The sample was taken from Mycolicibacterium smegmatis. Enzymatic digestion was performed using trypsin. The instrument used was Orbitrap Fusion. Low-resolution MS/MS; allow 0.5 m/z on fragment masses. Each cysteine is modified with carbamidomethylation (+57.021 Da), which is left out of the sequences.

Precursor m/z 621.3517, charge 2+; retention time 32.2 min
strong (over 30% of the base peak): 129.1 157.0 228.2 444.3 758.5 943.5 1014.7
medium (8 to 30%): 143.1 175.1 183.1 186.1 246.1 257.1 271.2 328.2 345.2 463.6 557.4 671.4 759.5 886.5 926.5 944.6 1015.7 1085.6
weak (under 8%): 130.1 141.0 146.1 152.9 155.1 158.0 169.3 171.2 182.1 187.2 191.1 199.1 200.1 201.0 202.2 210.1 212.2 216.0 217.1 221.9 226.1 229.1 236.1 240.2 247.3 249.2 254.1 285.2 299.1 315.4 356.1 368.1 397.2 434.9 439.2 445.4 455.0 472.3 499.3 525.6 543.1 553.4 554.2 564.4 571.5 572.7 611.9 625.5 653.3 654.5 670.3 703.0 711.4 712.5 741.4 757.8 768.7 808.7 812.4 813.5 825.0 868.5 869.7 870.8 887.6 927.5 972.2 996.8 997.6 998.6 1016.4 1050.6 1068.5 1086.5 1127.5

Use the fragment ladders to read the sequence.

Precursor m/z = 621.3517, charge = 2+, neutral mass = 1240.689 Da.

From the C-terminus, the y series, with water plus one proton (19.018) as its origin:
y1 175.1: +156.1 = R
y2 246.1: +71.0 = A
y3 345.2: +99.1 = V
y4 444.3: +99.1 = V
y5 557.4: +113.1 = L/I
y6 671.4: +114.0 = N
y7 758.5: +87.1 = S
y8 886.5: +128.0 = K/Q
y9 943.5: +57.0 = G
y10 1014.7: +71.2 = A
y11 1085.6: +70.9 = A
From the end of the y ladder to the whole peptide (MH+): 156.1 = a gap, perhaps R, or G + V

Reading the b ions from the N-terminus, with a proton (1.007) as the start:
b(n) 157.0: +156.0 = a gap, perhaps R, or G + V
b(n) 228.2: +71.2 = A
b(n) 299.1: +70.9 = A
b(n) 356.1: +57.0 = G

Partial sequence: (156.0 Da)AAG(K/Q)SNLVVAR. Read L as L or I.

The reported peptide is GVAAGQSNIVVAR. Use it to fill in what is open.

The gap of 156.0 is GV, calculated 156.090.
The peptide's calculated mass is 1240.689 Da.

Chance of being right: 99%
Annotated peaks:
y1 +R	175.1
y2 +A	246.1
y3 +V	345.2
y4 +V	444.3
y5 +I	557.4
y6 +N	671.4
y7 +S	758.5
y8 +Q	886.5
y9 +G	943.5
y9++	472.3
y10 +A	1014.7
y11 +A	1085.6
b2 +GV	157.0
b3 +A	228.2
b4 +A	299.1
b5 +G	356.1
y7-NH3	741.4
y8-H2O	868.5
y9-NH3	926.5
y10-NH3	997.6
b7-H2O	553.4
b7-NH3	554.2
a2	129.1
a3	200.1
a4	271.2
a5 or y3-NH3	328.2
y4 iso1	445.4
y7 iso1	759.5
y8 iso1	887.6
y9-NH3 iso1	927.5
y9 iso1	944.6
y10-NH3 iso1	998.6
y10 iso1	1015.7
y11 iso1	1086.5